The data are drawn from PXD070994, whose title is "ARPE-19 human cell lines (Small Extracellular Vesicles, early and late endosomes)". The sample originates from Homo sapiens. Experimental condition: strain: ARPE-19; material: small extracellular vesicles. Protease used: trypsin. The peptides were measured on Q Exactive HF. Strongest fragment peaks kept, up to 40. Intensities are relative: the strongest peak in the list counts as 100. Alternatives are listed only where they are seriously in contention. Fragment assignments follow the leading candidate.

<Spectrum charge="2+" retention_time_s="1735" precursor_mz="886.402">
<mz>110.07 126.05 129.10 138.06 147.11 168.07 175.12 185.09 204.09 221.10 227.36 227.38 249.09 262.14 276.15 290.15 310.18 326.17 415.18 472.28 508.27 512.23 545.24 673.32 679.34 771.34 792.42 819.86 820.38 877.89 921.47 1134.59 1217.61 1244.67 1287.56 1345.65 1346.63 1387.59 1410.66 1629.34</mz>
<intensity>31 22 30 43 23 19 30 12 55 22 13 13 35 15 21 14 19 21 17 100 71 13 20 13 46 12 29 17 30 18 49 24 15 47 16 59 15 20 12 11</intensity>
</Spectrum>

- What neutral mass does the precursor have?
  That works out to 1770.789 Da: (m/z − 1.00728) × 2.

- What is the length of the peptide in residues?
  Peptide length = 16 residues.

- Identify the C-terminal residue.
  K = lysine.

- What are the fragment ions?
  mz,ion
129.10,y1-H2O
147.11,y1
185.09,b2-CH4SO
221.10,a2
249.09,b2
310.18,y2
508.27,y4
679.34,y6
792.42,y7
877.89,parent-NH3 2+
921.47,y8
1134.59,y10

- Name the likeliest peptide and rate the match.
  * M(ox)TNGAM(ox)NVEIGNPTYK	99%